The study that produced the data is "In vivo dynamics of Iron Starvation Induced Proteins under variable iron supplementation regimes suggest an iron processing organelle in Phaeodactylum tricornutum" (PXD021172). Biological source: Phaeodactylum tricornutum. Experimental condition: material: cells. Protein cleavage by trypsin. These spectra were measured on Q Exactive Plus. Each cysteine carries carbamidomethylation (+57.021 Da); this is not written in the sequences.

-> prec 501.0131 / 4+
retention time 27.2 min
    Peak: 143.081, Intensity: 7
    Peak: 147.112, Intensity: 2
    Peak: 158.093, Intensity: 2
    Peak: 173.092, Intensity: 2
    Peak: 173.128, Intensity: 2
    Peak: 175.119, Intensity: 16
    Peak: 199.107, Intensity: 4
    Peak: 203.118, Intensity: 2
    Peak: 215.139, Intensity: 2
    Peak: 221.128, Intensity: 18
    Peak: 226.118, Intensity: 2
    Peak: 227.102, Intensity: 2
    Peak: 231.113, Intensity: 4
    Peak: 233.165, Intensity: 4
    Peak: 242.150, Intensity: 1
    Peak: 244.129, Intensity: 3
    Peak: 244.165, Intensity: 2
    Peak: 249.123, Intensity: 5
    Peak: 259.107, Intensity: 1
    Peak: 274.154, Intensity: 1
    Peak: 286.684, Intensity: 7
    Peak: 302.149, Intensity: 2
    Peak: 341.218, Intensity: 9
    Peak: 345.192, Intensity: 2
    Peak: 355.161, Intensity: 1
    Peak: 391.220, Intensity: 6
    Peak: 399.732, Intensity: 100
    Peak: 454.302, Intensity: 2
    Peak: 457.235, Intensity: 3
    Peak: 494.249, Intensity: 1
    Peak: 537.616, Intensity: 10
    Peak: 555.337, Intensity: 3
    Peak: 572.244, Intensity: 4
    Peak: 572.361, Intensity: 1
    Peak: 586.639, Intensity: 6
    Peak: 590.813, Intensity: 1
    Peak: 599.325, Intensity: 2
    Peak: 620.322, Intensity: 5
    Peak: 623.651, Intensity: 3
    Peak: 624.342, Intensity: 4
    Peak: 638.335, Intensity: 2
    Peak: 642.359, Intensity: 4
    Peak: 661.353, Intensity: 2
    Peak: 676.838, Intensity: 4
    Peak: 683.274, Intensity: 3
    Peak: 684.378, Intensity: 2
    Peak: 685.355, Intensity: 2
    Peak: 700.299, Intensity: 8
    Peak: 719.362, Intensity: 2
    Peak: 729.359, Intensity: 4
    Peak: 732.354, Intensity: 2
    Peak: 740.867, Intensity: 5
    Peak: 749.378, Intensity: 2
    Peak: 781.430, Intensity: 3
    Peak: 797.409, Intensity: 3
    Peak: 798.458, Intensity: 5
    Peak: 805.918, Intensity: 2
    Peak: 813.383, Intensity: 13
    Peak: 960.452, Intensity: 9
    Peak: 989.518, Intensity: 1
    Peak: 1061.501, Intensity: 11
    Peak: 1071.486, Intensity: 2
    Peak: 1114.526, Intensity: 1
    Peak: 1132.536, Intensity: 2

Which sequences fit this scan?
AATFLQGDRQDPEQLRR
ID confidence: 0.99
Also possible: none

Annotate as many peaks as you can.
b2 at 143.081, y1-NH3 at 158.093, internal AT at 173.092, y1 at 175.119, internal PE-CO at 199.107, internal TF-CO at 221.128, b3-H2O at 226.118, internal PE at 227.102, internal TF-H2O at 231.113, internal LQ at 242.150, b3 at 244.129, internal TF at 249.123, y4 2+ at 286.684, internal PEQ at 355.161, y6-NH3 2+ at 391.220, y6 2+ at 399.732, y11 3+ at 457.235, y13 3+ at 537.616, y4-NH3 at 555.337, y4 at 572.361, y14 3+ at 586.639, y9-NH3 2+ at 590.813, y9 2+ at 599.325, y15 3+ at 620.322, internal PEQLR at 624.342, y11-NH3 2+ at 676.838, y5-NH3 at 684.378, y11 2+ at 685.355, y12-NH3 2+ at 740.867, y12 2+ at 749.378, y6-NH3 at 781.430, y13-NH3 2+ at 797.409, y6 at 798.458, y13 2+ at 805.918

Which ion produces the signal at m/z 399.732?
For m/z 399.732, the assignment is y6 2+: the last 6 residues (PEQLRR), charge 2+.

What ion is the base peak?
Ion y6 2+ is the peak at m/z 399.732: the last 6 residues (PEQLRR), charge 2+.

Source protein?
NAD-dependent epimerase/dehydratase domain-containing protein (PTTT1_LOCUS32339, A0A8J9S9U8), residues 72 to 88.

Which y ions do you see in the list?
y1, y4, y6, y9, y11, y12, y13, y14 and y15.